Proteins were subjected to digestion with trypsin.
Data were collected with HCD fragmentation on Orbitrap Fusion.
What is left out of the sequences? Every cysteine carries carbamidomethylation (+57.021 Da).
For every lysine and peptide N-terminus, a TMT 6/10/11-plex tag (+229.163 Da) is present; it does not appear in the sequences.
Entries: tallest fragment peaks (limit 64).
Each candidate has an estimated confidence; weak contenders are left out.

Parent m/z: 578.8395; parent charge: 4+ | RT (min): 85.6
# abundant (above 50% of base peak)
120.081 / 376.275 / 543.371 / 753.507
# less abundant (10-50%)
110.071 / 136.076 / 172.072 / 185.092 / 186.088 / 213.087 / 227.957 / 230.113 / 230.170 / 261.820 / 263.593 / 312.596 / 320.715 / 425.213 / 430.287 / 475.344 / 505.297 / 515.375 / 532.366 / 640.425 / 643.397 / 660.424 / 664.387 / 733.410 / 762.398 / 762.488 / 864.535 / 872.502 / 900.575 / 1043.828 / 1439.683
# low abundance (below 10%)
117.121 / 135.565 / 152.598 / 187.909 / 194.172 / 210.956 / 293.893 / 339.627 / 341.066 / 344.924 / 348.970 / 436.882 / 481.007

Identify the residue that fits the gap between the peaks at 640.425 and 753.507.
Peak-to-peak difference 113.082; matches leucine or isoleucine (L/I), residue mass 113.084.

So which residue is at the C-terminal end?
Lysine, K.

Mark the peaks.
376.275 [y1 +K]; 475.344 [y2 +V]; 532.366 [y3 +G]; 660.424 [y4 +Q]; 872.502 [y6 +PD]; 430.287 [b2 +IS]; 543.371 [b3 +L]; 640.425 [b4 +P]; 753.507 [b5 +I]; 900.575 [b6 +F]; 643.397 [y4-NH3]; 515.375 [a3]; 172.072 [int. GN]; 185.092 [int. PD-CO]; 186.088 [int. QG]; 213.087 [int. PD]; 120.081 [imm F]; 230.170 [whole tag]

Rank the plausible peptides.
ISLPIFAQGNGIPDQGVK, probability 99%

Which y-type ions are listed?
y1, y2, y3, y4 and y6.